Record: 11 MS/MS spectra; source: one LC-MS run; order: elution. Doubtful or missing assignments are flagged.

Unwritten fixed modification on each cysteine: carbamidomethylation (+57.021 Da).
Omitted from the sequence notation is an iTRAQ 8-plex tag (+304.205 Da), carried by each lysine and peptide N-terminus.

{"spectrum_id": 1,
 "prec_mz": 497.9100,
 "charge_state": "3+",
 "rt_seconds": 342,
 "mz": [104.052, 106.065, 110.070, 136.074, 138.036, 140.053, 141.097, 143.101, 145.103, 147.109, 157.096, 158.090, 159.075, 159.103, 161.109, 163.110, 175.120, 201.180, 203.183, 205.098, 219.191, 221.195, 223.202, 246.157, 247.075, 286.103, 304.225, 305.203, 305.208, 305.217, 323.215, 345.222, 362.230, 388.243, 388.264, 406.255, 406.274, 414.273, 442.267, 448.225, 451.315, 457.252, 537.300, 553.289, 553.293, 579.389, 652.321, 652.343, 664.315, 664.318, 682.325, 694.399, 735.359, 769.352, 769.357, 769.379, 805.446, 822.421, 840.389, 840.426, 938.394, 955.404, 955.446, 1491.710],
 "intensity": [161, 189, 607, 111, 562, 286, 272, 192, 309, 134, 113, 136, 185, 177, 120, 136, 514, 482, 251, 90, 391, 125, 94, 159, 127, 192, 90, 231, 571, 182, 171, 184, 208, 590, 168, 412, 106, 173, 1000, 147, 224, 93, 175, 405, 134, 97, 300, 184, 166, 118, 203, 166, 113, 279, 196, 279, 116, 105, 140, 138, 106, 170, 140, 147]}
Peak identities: none
Leading candidate: no peptide assigned

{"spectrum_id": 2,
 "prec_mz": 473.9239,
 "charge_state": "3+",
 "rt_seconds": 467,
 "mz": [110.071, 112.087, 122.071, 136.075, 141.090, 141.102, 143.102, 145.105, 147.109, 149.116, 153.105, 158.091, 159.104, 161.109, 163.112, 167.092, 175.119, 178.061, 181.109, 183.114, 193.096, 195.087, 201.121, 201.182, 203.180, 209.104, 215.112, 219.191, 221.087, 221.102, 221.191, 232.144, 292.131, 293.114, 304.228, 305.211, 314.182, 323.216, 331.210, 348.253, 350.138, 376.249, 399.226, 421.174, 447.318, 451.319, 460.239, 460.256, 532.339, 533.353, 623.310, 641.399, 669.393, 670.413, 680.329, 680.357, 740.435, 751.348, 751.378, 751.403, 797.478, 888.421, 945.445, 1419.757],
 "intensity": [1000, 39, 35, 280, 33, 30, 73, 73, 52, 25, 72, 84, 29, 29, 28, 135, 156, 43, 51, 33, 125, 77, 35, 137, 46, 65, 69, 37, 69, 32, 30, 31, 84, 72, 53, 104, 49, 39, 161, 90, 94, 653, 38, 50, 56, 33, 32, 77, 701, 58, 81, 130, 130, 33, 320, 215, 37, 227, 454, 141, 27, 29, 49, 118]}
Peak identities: none
Leading candidate: unidentified

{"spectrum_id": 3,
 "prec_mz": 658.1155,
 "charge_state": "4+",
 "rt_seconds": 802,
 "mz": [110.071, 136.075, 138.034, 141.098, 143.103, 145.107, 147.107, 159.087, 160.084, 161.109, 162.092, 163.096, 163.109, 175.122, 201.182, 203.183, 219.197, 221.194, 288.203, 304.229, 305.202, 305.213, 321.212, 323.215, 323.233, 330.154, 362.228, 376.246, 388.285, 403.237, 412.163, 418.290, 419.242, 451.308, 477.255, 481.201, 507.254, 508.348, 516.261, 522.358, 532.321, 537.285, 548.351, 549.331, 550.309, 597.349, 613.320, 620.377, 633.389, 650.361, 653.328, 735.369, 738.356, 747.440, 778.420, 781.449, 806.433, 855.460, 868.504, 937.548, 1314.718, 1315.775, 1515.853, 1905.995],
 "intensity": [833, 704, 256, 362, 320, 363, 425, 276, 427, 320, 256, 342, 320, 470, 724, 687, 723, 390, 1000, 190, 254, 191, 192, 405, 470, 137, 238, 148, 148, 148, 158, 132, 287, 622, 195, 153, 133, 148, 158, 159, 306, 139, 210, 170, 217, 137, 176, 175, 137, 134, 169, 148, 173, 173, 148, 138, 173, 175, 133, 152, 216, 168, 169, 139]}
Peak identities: none
Leading candidate: none found

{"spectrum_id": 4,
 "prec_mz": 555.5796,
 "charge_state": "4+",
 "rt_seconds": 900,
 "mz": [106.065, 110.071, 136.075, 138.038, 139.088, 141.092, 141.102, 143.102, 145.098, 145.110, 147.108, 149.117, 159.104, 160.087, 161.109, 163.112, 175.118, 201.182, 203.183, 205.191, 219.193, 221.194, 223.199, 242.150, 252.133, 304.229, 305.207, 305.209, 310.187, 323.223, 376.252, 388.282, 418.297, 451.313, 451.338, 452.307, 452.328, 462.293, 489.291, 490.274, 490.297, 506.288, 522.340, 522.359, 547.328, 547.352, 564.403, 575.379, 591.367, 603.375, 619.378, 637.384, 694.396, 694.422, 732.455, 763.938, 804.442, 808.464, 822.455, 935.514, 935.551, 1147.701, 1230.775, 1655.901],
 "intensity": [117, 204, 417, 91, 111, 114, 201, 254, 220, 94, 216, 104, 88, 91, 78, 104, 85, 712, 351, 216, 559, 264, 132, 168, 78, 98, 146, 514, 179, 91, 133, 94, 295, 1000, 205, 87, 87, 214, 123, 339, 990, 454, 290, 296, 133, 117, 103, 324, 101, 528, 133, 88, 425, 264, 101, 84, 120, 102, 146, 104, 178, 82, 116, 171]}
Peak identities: none
Leading candidate: unknown

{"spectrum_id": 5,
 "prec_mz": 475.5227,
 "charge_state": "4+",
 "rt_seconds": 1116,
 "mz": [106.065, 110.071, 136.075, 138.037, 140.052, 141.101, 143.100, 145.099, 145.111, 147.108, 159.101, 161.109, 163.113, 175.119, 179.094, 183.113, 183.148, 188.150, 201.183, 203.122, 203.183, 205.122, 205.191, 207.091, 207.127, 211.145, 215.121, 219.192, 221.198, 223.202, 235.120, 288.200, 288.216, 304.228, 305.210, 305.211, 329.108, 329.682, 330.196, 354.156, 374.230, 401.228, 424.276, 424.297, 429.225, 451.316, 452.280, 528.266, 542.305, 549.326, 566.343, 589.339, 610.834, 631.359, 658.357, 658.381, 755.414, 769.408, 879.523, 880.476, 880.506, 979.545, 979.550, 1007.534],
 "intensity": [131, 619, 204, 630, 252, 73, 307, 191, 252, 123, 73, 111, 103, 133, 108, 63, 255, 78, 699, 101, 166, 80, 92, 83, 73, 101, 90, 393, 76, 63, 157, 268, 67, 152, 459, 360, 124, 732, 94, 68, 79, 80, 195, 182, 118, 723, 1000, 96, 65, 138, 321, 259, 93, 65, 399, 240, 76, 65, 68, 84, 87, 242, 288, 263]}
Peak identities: b1 = 452.280, Imm-H = 110.071, cleaved tag = 305.211, y2 = 288.200, y5 = 658.381, y1 = 175.119, y10^2 = 610.834, y6 = 755.414, y9^2 = 542.305
Leading candidate: FLNHNITPCLPLR, 30%

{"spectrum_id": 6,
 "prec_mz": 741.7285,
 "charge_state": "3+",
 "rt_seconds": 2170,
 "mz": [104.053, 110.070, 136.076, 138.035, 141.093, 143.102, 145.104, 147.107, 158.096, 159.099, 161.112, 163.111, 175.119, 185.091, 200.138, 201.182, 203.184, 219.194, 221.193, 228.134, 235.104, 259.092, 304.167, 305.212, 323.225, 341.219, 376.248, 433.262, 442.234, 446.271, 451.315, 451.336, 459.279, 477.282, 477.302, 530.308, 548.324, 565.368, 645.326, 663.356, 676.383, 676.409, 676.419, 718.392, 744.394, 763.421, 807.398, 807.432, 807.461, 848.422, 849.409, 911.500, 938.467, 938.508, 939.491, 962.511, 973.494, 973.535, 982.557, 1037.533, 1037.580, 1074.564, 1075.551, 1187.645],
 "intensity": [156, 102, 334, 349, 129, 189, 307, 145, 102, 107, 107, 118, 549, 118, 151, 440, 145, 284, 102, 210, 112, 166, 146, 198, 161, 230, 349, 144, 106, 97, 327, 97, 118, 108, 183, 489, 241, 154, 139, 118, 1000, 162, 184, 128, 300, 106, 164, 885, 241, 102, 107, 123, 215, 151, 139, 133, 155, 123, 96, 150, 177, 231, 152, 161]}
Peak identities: b4 = 676.383, b5 = 807.432, y1 = 175.119, y4 = 530.308, b1 = 376.248, b3 = 548.324, b6 = 938.467, cleaved tag = 305.212, b2 = 477.302, Imm-M = 104.053, b7 = 1037.533, b2-H2O = 459.279
Leading candidate: ATAQMMVLTTQVNNLQR, 80%

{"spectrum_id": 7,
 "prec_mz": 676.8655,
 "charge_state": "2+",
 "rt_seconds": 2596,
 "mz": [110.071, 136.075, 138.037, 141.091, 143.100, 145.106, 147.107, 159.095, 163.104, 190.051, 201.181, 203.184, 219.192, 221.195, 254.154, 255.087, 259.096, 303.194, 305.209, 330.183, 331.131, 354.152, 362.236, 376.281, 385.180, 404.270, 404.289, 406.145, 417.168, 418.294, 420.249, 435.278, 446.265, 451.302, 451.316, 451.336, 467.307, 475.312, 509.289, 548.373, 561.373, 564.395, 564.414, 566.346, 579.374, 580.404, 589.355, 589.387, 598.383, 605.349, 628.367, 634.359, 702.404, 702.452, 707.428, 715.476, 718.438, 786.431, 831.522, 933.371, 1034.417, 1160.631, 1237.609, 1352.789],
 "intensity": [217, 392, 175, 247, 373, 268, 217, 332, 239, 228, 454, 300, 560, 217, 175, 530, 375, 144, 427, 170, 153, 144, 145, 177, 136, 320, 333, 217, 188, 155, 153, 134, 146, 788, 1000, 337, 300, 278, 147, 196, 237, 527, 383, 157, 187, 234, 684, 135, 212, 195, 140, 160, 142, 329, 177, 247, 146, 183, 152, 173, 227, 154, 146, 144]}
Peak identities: none
Leading candidate: unknown

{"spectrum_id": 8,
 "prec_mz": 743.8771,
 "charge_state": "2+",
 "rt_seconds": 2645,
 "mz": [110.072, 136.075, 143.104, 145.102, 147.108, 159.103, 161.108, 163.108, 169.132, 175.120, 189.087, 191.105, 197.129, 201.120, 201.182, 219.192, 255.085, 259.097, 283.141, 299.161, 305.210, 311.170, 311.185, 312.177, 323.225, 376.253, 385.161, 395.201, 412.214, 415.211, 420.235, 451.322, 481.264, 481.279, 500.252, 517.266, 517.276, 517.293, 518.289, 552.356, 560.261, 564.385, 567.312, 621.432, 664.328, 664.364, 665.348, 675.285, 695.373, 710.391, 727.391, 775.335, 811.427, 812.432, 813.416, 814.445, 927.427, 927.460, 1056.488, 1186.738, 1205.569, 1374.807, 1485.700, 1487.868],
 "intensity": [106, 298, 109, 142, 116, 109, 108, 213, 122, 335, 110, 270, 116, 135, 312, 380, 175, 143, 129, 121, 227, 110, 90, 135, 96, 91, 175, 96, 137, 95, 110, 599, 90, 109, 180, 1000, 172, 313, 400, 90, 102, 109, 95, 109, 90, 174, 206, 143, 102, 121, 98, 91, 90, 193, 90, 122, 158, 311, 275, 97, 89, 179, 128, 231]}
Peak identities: none
Leading candidate: unassigned

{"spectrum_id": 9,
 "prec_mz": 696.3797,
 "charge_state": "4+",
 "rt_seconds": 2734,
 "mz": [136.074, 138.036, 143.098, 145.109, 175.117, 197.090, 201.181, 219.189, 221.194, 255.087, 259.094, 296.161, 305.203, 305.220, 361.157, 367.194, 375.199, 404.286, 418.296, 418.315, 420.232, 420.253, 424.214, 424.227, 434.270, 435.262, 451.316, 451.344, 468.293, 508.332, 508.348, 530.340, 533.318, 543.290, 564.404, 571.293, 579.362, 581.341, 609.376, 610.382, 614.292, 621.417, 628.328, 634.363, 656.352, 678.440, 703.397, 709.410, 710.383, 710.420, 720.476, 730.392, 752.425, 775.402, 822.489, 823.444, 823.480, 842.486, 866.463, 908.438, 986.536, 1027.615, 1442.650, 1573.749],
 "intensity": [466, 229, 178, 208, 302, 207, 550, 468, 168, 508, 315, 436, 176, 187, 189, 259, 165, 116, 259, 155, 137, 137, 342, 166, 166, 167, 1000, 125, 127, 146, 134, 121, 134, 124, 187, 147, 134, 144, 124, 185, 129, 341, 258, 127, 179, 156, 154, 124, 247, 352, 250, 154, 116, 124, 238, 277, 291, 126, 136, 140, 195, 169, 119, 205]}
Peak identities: none
Leading candidate: no confident match

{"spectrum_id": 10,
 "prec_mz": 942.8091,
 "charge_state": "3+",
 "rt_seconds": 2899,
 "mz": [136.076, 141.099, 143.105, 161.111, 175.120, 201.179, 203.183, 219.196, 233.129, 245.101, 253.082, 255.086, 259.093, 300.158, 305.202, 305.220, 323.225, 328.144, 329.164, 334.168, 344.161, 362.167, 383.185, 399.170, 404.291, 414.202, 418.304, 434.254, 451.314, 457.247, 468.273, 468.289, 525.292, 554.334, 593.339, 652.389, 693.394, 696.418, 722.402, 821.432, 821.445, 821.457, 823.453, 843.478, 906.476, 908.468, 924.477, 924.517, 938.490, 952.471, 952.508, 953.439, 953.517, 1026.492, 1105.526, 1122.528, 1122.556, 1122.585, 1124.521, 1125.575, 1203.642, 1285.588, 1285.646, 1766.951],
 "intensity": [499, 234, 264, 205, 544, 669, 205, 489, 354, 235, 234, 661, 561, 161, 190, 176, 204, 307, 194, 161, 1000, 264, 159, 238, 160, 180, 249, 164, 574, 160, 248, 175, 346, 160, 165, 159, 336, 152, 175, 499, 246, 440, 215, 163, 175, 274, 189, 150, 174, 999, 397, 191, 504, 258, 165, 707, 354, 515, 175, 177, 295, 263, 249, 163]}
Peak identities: none
Leading candidate: unidentified

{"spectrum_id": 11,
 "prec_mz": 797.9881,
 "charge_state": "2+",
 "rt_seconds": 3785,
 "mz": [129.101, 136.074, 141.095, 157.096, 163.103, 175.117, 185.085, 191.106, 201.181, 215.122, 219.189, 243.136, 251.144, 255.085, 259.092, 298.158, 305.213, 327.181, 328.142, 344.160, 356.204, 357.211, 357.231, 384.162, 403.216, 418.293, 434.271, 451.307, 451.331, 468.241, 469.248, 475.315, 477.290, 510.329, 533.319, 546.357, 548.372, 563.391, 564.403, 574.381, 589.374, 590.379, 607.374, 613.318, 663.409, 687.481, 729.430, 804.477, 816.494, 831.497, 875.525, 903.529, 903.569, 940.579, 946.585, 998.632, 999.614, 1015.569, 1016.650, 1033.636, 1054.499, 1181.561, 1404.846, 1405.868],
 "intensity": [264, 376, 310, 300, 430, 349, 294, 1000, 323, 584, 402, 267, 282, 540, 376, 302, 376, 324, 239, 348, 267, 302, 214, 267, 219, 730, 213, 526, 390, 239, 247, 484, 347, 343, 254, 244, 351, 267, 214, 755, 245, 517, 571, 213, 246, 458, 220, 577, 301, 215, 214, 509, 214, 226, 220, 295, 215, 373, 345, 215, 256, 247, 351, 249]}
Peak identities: none
Leading candidate: not identified

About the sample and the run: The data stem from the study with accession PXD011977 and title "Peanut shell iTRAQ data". The biological source of the sample is Arachis hypogaea. Recorded for this sample: run type: fraction series; material: shell; extract: high-pH reversed-phase peptide fraction; itraq channels: mixed treatment conditions. For digestion, trypsin was used. MS instrument: TripleTOF 5600.